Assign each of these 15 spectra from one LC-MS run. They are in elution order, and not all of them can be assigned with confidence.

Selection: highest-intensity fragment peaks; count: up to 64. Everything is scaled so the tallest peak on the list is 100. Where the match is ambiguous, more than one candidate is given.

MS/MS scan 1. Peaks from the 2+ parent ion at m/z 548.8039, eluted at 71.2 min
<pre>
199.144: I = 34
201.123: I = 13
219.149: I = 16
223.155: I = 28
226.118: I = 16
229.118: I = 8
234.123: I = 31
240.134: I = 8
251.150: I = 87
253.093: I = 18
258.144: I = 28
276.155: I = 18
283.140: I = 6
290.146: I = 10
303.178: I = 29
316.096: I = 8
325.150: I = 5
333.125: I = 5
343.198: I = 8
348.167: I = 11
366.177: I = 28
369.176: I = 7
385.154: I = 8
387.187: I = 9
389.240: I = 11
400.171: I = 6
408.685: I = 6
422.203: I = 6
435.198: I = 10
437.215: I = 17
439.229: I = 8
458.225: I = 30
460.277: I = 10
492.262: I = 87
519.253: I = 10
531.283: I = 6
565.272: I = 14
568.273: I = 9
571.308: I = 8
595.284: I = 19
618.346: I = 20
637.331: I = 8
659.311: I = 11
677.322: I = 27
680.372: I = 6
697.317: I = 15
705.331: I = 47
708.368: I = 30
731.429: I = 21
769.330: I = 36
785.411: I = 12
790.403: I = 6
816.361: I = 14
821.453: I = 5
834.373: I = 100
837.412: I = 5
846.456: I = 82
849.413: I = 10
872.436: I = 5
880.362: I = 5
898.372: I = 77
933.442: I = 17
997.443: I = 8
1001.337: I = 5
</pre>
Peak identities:
a2: 223.16
b2: 251.15
y2-18: 258.14
y2: 276.16
internal ISAA: 343.20
b3-18: 348.17
b3: 366.18
internal DISA: 387.19
y3: 389.24
y4: 460.28
y9^2: 492.26
y6: 618.35
b6: 637.33
a7: 680.37
b7: 708.37
y7: 731.43
b8: 821.45
y8: 846.46
Best candidate: LHDISAAIEK
Confidence: 0.99
Competing matches: none close
Modifications: none
Organism: Chlorobaculum tepidum
Stretches of unproven order: S5-A6, E9-K10
Another precursor seems to contribute: VVEGM(ox)QFDR, charge 2, m/z 548.76; its peaks: b2 199.14, y2 290.15, y3 437.22, y4 565.27, y6 769.33, y7 898.37, y8 997.44

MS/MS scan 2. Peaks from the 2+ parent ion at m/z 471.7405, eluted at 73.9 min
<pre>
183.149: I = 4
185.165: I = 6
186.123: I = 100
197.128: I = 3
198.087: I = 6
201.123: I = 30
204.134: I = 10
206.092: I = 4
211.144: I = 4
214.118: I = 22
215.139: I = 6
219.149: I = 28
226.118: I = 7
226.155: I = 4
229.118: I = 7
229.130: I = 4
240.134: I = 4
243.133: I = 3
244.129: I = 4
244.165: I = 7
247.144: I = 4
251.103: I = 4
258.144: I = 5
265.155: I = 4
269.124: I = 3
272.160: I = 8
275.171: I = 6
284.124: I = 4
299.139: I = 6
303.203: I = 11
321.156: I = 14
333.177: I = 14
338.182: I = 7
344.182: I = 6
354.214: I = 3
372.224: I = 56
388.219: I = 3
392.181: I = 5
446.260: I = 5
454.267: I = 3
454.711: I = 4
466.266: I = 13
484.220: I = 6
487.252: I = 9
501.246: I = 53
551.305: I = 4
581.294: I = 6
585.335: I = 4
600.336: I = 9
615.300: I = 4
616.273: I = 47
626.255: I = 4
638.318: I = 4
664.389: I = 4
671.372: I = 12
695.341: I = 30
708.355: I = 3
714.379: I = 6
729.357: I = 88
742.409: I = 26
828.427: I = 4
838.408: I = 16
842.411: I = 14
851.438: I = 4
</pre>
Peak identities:
a2: 186.12
b2: 214.12
internal ID: 229.12
y2-17: 321.16
y2: 338.18
internal IDY: 392.18
y3-17: 484.22
y3: 501.25
y4: 616.27
y5: 729.36
y6: 828.43
Best candidate: NVIDYYR
Confidence: 0.90
Competing matches: none close
Modifications: none
Organism: Chlorobaculum tepidum
Stretches of unproven order: Y6-R7
Another precursor seems to contribute: SLAAIDPAGK, charge 2, m/z 471.77; its peaks: b2 201.12, y2 204.13, b3 272.16, y3 275.17, y4 372.22, y5 487.25, y6 600.34, y7 671.37, y8 742.41

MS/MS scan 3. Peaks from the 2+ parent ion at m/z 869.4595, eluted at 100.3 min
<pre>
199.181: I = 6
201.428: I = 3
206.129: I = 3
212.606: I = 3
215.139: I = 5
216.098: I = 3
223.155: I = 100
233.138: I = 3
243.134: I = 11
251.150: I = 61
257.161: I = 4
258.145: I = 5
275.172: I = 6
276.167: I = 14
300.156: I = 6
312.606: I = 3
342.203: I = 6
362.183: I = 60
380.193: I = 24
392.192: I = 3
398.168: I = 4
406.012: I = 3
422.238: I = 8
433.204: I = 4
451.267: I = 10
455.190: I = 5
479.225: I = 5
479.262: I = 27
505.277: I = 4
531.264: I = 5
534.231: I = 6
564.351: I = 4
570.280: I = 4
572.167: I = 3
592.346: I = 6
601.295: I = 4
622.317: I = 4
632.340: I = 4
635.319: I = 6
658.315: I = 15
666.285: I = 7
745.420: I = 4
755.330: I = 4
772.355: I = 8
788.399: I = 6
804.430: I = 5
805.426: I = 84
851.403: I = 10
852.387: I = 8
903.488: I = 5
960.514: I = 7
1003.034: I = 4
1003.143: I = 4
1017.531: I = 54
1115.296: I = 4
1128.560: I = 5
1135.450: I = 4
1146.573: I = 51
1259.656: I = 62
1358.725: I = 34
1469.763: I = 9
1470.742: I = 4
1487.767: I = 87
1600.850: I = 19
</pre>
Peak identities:
internal TI: 215.14
internal GGT: 216.10
a2: 223.16
b2-18: 233.14
internal IE: 243.13
b2: 251.15
y2: 276.17
internal IEG: 300.16
internal IEV: 342.20
b3-18: 362.18
b3: 380.19
a4: 451.27
b4: 479.26
a5: 564.35
b5: 592.35
y5: 632.34
y6: 745.42
y8: 903.49
y9: 960.51
y10: 1017.53
y11-18: 1128.56
y11: 1146.57
y12: 1259.66
y13: 1358.73
y14-18: 1469.76
y14-17: 1470.74
y14: 1487.77
y15: 1600.85
Best candidate: HIEVIEGGGTIVQETR
Confidence: 0.99
Competing matches: none close
Modifications: none
Organism: Chlorobaculum tepidum
Stretches of unproven order: G9-T10, V12-E14, T15-R16

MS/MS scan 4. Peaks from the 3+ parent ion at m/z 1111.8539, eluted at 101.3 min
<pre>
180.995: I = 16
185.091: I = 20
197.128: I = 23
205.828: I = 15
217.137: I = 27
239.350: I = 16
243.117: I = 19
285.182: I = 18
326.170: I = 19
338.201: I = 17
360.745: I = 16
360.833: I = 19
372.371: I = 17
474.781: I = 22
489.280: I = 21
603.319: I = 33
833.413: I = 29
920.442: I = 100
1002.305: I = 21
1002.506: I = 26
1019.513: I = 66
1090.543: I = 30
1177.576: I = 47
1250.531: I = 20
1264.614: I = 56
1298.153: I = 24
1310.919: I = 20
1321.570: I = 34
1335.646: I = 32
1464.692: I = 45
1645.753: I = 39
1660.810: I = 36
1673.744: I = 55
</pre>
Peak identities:
internal PS: 185.09
internal PV: 197.13
a2: 217.14
internal PVE: 326.17
y5: 489.28
y6: 603.32
y8: 833.41
y9: 920.44
y10: 1019.51
y11: 1090.54
y12: 1177.58
b10: 1250.53
y13: 1264.61
b11: 1321.57
y14: 1335.65
y15: 1464.69
a15: 1645.75
y17: 1660.81
b15: 1673.74
Best candidate: LMSYDEPEREAPSPAPVEASSAVSTENGSGIR
Confidence: 0.90
Competing matches: none close
Modifications: none
Organism: Chlorobaculum tepidum
Stretches of unproven order: L1-E10, P12-A15, P16-V17, T25-E26, G28-R32

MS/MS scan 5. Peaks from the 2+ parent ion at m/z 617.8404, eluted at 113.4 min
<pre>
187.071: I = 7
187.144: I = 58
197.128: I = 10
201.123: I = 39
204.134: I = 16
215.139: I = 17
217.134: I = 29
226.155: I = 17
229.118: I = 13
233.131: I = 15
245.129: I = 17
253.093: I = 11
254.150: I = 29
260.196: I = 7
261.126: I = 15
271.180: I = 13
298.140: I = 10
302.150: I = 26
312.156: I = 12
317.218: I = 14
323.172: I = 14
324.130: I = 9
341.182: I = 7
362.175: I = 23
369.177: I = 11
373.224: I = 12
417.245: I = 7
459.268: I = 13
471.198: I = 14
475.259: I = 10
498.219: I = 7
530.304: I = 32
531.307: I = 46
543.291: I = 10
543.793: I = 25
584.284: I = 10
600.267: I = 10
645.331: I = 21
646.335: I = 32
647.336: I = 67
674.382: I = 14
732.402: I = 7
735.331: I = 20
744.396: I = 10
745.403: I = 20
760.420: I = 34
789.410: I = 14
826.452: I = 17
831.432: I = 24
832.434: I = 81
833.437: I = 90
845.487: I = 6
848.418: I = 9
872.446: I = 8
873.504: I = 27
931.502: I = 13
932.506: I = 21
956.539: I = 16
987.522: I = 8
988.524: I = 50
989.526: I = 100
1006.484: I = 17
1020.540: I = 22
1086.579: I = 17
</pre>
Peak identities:
a2: 187.14
b2-18: 197.13
y2: 204.13
b2: 215.14
y3: 317.22
b3: 362.18
b4: 475.26
y7: 647.34
b7: 732.40
y8: 760.42
b8: 789.41
y9: 873.50
y10-64: 956.54
y10: 1020.54
Best candidate: TIM(ox)LLGSGELGK
Confidence: 0.99
Competing matches: none close
Modifications: oxidation on M3
Organism: Chlorobaculum tepidum
Stretches of unproven order: T1-I2, G6-S7, G11-K12

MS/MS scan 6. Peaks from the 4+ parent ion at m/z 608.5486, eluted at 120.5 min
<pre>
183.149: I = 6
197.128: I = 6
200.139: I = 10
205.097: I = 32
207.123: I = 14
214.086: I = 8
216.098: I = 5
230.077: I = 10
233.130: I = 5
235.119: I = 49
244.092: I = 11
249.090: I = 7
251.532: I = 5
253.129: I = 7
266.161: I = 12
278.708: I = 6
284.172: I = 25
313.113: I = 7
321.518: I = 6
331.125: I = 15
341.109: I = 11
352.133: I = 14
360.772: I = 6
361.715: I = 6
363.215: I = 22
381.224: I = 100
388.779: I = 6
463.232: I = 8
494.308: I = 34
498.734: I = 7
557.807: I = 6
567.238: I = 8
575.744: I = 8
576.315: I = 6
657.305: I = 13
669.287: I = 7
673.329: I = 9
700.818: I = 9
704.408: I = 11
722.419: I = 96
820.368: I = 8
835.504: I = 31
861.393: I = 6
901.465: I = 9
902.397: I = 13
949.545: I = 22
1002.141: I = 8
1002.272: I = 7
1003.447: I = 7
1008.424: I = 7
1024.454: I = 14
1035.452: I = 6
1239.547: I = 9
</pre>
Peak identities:
b2: 205.10
internal PH-28: 207.12
internal TN: 216.10
internal ND: 230.08
internal PH: 235.12
internal DQ: 244.09
internal M(ox)T: 249.09
y2-18: 266.16
y2: 284.17
internal TND-18: 313.11
internal TND: 331.13
b3: 352.13
y6^2: 361.72
y3-18: 363.22
y3: 381.22
internal DLPH: 463.23
y4: 494.31
y6-18: 704.41
y6: 722.42
y7: 835.50
b8: 861.39
y8: 949.55
b9: 1024.45
b11: 1239.55
Best candidate: GFM(ox)TTVHAYTNDQNILDLPHK
Confidence: 0.99
Competing matches: none close
Modifications: oxidation on M3
Organism: Chlorobaculum tepidum
Stretches of unproven order: G1-F2, T4-A8, T10-N11, D12-Q13, L16-D17, H20-K21

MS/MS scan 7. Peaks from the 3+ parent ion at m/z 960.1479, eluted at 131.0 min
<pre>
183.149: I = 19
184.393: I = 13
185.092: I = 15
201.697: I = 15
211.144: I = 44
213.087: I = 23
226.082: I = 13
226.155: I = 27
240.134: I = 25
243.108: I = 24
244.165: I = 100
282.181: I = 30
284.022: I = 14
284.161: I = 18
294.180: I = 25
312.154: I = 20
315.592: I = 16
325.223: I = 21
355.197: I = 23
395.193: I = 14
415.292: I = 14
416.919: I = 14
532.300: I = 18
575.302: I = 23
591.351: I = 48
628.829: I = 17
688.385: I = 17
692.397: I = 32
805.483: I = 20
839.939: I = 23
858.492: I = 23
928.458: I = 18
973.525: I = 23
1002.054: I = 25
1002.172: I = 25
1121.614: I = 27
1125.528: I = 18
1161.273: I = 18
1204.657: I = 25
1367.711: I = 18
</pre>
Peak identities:
a2: 183.15
b2: 211.14
y2-18: 226.16
internal PAA: 240.13
y2: 244.17
b3: 282.18
y3-18: 355.20
y5: 575.30
y6: 688.39
y8: 858.49
y9: 973.53
Best candidate: LPAANGSAVEIEETTDGHIDGLITTEPK
Confidence: 0.90
Competing matches: none close
Modifications: none
Organism: Chlorobaculum tepidum
Stretches of unproven order: L1-P2, A4-I19, G21-L22, T24-E26, P27-K28
Another precursor seems to contribute: NQPDVVM(ox)TTNITPSIFK, charge 2, m/z 960.99; its peaks: b2 243.11, y2 294.18, y5 591.35, y6 692.40, y7 805.48, y10 1121.61

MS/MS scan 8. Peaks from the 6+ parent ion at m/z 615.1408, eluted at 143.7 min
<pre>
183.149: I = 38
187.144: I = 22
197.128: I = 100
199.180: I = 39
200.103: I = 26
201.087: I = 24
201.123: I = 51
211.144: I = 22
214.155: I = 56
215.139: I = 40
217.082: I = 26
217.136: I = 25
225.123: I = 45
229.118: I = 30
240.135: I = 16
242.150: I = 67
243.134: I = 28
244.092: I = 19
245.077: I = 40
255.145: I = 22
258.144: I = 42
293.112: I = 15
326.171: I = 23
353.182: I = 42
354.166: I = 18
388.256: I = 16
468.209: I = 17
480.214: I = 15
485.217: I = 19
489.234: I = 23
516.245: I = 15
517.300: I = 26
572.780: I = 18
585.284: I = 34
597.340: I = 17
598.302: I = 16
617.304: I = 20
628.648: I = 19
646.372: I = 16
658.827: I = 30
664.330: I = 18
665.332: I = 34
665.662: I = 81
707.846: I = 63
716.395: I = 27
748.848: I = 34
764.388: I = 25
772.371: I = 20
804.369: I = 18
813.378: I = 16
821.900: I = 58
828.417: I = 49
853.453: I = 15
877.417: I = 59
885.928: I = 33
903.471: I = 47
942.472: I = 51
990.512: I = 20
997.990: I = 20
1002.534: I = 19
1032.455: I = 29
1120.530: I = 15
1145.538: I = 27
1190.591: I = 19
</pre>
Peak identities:
internal AQ: 200.10
internal AE: 201.09
internal IS: 201.12
a2: 214.16
internal IE-28: 215.14
b2-17: 225.12
b2: 242.15
internal IE: 243.13
internal QD: 244.09
y2-17: 258.14
internal EY: 293.11
b3-18: 353.18
b3-17: 354.17
y3: 388.26
b4-18: 516.25
y4: 517.30
b9-18^2: 572.78
b10^2: 617.30
y16^3: 628.65
y11^2: 664.33
y12^2: 707.85
y6: 716.40
y13^2: 764.39
b13-18^2: 772.37
y14^2: 821.90
y7: 853.45
y15-17^2: 877.42
y15^2: 885.93
y16^2: 942.47
y8: 990.51
y17-17^2: 997.99
b8-17: 1032.46
b9-17: 1145.54
y10: 1190.59
Best candidate: QIEYEEKEIAQAEIQLQDISHAEHHAQELQK
Confidence: 0.90
Competing matches: none close
Modifications: none
Organism: Chlorobaculum tepidum
Stretches of unproven order: Q1-I2, E3-A10, Q11-Q15, A22-E23, A26-Q27, L29-K31
Another precursor seems to contribute: DLVEQAVAMVR, charge 2, m/z 615.83; its peaks: b2 229.12, b5 585.28, y6 646.37, y8 903.47, y9 1002.53

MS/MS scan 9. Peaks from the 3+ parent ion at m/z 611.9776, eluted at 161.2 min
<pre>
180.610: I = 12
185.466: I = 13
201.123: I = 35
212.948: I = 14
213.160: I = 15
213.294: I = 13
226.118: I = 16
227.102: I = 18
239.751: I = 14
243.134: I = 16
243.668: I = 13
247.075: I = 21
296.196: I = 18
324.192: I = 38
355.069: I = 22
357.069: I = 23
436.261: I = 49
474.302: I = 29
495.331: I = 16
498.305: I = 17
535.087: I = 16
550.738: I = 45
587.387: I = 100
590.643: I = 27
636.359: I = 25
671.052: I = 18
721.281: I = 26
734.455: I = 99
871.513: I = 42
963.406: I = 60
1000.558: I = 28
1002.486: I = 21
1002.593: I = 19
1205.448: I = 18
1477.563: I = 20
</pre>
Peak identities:
internal IS: 201.12
internal VL: 213.16
internal LE: 243.13
y7^2: 436.26
y4: 474.30
b10^2: 550.74
y5: 587.39
p-64^3: 590.64
y11^2: 636.36
b7: 721.28
y6: 734.46
y7: 871.51
b9: 963.41
y8: 1000.56
Best candidate: KGDM(ox)DSALEHFISVLR
Confidence: 0.90
Competing matches: none close
Modifications: oxidation on M4
Organism: Chlorobaculum tepidum
Stretches of unproven order: K1-D5, S6-A7, S13-R16

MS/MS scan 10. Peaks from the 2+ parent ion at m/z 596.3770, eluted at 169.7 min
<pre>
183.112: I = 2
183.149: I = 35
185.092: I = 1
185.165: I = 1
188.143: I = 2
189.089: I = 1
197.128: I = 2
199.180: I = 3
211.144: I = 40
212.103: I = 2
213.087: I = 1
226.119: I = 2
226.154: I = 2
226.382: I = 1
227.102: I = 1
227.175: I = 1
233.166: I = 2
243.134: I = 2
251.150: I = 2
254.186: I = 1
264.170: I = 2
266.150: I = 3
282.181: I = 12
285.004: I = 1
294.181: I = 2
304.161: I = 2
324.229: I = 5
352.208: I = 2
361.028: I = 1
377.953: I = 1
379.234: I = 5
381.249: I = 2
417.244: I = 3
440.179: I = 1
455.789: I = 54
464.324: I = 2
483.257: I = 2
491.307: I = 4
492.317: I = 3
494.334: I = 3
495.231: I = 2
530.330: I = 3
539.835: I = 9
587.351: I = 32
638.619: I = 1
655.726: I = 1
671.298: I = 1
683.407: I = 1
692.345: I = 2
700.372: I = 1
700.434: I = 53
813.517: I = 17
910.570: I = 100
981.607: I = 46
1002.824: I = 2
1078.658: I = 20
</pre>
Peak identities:
a2: 183.15
internal IL-28: 199.18
b2: 211.14
internal IL: 227.18
internal LE: 243.13
a3: 254.19
b3-18: 264.17
internal PAP: 266.15
b3: 282.18
y5^2: 294.18
y2: 304.16
internal PIL: 324.23
b4: 379.23
internal PILG: 381.25
y3: 417.24
y8^2: 455.79
a5: 464.32
y9^2: 491.31
b5: 492.32
internal PILGL: 494.33
y4: 530.33
y10^2: 539.84
y5: 587.35
y6-17: 683.41
y6: 700.43
y7: 813.52
y8: 910.57
y9: 981.61
y10: 1078.66
Best candidate: IPAPILGLLER
Confidence: 0.99
Competing matches: none close
Modifications: none
Organism: Chlorobaculum tepidum
Stretches of unproven order: E10-R11

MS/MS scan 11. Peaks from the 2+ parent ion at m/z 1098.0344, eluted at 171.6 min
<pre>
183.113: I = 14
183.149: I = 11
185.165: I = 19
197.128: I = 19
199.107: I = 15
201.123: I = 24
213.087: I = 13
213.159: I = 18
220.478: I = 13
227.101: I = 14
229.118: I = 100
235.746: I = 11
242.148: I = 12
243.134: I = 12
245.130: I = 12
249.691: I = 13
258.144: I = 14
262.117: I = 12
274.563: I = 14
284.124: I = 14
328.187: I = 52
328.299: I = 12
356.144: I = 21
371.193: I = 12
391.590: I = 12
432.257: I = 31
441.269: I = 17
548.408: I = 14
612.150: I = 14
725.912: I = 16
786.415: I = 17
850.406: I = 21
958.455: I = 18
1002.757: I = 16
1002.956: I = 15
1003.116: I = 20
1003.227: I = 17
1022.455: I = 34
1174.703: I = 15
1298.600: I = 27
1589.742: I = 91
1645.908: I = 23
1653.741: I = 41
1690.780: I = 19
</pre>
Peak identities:
a2: 201.12
b2: 229.12
internal LSG: 258.14
b3: 328.19
internal PEE: 356.14
y4: 432.26
b4: 441.27
y8: 850.41
y10-64: 958.46
y10: 1022.46
y12: 1298.60
y15-64: 1589.74
y15: 1653.74
y16-64: 1690.78
Best candidate: VEVITPEEYLGDVM(ox)GDLSGR
Confidence: 0.90
Competing matches: none close
Modifications: oxidation on M14
Organism: Chlorobaculum tepidum
Stretches of unproven order: V1-E2, P6-E8, Y9-L10, G11-D12, V13-D16, L17-R20

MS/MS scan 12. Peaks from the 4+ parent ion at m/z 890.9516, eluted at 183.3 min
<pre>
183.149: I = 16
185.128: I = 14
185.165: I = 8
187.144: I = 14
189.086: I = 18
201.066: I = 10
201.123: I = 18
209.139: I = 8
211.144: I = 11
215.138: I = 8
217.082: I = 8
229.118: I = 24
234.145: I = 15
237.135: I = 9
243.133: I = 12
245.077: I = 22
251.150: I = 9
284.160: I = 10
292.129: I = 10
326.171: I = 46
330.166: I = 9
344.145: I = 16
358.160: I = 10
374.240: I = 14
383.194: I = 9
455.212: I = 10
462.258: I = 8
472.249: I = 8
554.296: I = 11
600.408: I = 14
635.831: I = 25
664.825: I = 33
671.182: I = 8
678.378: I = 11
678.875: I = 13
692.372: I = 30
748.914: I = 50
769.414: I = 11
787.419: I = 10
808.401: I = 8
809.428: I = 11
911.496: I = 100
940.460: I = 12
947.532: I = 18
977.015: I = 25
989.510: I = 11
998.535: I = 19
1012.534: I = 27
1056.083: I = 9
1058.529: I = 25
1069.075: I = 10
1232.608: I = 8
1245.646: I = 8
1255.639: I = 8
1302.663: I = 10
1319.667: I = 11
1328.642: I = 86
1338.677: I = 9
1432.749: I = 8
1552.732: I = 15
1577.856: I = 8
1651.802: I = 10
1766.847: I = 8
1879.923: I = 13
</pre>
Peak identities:
b2: 189.09
b3-18: 284.16
internal TLD: 330.17
internal DEV: 344.15
internal LDE: 358.16
y11^2: 664.83
y6: 769.41
y16^2: 940.46
y18^2: 1058.53
y22^2: 1302.66
y11: 1328.64
y13: 1552.73
y14: 1651.80
y16: 1879.92
Best candidate: STLDEVLQADFLLHVIDVSHPGFEEHMQVVR
Confidence: 0.90
Competing matches: none close
Modifications: none
Organism: Chlorobaculum tepidum
Stretches of unproven order: S1-T2, L3-A9, D10-L13, H14-V15, I16-D17, S19-H20, P21-E25, H26-R31

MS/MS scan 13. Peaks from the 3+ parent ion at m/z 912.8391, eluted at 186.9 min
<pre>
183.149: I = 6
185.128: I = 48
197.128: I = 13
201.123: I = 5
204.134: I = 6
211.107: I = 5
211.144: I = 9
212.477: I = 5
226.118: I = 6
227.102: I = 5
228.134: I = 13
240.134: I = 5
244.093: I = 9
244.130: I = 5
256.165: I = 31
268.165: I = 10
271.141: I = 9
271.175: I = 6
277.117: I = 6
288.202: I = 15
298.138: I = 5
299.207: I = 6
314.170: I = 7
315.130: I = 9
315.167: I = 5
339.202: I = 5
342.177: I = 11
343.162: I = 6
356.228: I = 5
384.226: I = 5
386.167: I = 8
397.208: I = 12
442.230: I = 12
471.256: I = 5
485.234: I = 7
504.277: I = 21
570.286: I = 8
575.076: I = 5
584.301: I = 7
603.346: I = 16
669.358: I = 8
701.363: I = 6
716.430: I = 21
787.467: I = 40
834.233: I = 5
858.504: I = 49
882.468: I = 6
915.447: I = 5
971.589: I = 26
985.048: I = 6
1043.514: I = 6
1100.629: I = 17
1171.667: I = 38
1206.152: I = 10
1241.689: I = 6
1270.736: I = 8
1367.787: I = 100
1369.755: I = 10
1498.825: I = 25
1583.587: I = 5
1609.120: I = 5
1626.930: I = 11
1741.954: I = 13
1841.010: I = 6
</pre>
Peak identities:
b2: 185.13
internal PV: 197.13
internal VQ: 228.13
internal GAD: 244.09
y4-17^2: 244.13
b3: 256.17
internal PVA: 268.17
internal AAAG: 271.14
y2-17: 271.18
y2: 288.20
internal DVV: 314.17
internal AGAD: 315.13
internal QVD: 343.16
a5: 356.23
b5: 384.23
internal PVAE: 397.21
internal DVVQ: 442.23
internal QVDK: 471.26
y4: 504.28
b7: 570.29
y5: 603.35
b8: 669.36
y6: 716.43
y7: 787.47
y8: 858.50
y9: 971.59
y18^2: 985.05
y10: 1100.63
y11: 1171.67
y12: 1270.74
y13: 1367.79
y14: 1498.83
y15: 1626.93
y16: 1741.95
y17: 1841.01
Best candidate: IAAAGADVVQVDKMPVAELAALVSEIR
Confidence: 0.99
Competing matches: none close
Modifications: none
Organism: Chlorobaculum tepidum
Stretches of unproven order: I1-A2, A4-G5, A6-D7, S24-E25, I26-R27

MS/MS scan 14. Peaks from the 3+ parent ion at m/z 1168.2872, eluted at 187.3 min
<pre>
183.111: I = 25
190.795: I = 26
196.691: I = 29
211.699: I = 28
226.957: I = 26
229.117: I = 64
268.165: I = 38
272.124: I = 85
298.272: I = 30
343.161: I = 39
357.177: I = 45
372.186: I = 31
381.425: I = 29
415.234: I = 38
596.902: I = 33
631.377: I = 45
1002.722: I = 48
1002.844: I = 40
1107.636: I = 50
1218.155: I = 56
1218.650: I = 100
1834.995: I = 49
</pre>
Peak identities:
internal IPG: 268.17
b3: 272.12
internal DGAV: 343.16
internal IDGA: 357.18
internal NTGV: 372.19
internal PGLF: 415.23
y6: 631.38
y10: 1107.64
y22^2: 1218.16
y22^2 13C: 1218.65
y17: 1835.00
Best candidate: GDVIDGAVEVIPGLFWGGDKEQLSYLINTGVIK
Confidence: 0.60
Competing matches: anything else [0.40]

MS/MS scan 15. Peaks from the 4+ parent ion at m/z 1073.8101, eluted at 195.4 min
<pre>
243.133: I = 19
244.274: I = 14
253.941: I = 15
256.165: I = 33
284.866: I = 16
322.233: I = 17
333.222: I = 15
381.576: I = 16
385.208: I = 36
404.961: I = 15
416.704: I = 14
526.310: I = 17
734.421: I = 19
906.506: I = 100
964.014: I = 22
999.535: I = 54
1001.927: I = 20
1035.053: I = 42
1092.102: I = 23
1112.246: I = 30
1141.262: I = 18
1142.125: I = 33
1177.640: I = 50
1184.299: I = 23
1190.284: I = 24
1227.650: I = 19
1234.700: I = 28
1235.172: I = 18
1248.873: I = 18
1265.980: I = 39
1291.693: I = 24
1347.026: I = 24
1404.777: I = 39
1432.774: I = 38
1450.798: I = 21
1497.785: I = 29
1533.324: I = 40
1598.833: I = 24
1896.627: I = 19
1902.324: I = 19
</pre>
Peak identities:
internal IE: 243.13
b3: 256.17
b4: 385.21
y12^2: 734.42
y16^2: 906.51
y17^2: 964.01
y18^2: 999.54
y19^2: 1035.05
y21^2: 1142.13
y22^2: 1177.64
y24^2: 1291.69
y27^2: 1432.77
y12-17: 1450.80
Best candidate: AAIELDLFSHMAEGPKDLATLAADTGSVPPRLEMLLETLR
Confidence: 0.90
Competing matches: none close
Modifications: none
Organism: Chlorobaculum tepidum
Stretches of unproven order: A1-I3, L5-E13, G14-K16, D17-L18, T20-L21, T25-V28, P29-R40

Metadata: Source organism: Chlorobaculum tepidum TLS. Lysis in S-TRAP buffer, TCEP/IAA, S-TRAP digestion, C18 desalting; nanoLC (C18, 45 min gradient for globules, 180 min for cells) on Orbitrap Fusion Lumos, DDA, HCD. Experimental condition: material: whole cell lysate; time: 20 hours post incubation. Digestion: trypsin. Spectra were acquired by HCD fragmentation.